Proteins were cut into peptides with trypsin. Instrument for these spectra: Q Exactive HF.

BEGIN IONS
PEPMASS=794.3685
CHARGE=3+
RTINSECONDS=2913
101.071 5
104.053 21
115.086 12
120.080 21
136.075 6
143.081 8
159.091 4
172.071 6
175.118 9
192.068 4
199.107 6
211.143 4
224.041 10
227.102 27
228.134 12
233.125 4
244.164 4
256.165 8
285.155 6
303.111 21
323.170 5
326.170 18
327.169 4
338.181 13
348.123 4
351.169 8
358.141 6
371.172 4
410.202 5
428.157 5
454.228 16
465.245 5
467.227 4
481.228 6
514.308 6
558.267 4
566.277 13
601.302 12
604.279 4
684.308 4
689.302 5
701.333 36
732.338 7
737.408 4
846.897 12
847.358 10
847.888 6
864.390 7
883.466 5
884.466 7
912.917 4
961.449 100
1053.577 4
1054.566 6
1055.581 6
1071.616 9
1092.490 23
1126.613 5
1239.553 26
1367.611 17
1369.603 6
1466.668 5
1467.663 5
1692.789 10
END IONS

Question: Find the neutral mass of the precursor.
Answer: 2380.084 Da, found by subtracting 1.00728 from the m/z and multiplying the difference by 3.

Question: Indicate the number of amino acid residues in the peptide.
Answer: Peptide length = 20 residues.

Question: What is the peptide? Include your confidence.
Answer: AAINGMMPEVQFMPYPHEYR (0.99)

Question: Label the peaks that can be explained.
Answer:
101.071: imm(Q)
104.053: imm(M)
115.086: a2
120.080: imm(F)
136.075: imm(Y)
143.081: b2
172.071: internal-NG
175.118: y1
199.107: internal-PE-CO
227.102: internal-PE
228.134: internal-IN
256.165: b3
285.155: internal-ING
303.111: internal-NGM
326.170: internal-PEV
338.181: y2
351.169: y5^2
358.141: internal-MPE
410.202: b5-NH3
454.228: internal-PEVQ
467.227: y3
481.228: y7^2
558.267: b6
604.279: y4
684.308: y10^2
689.302: b7
701.333: y5
732.338: internal-PEVQFM
846.897: y13^2
847.358: y6-NH3
864.390: y6
961.449: y7
1092.490: y8
1239.553: y9
1367.611: y10
1466.668: y11
1467.663: y11 M+1
1692.789: y13

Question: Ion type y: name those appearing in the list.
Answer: y1, y2, y3, y4, y5, y6, y7, y8, y9, y10, y11 and y13.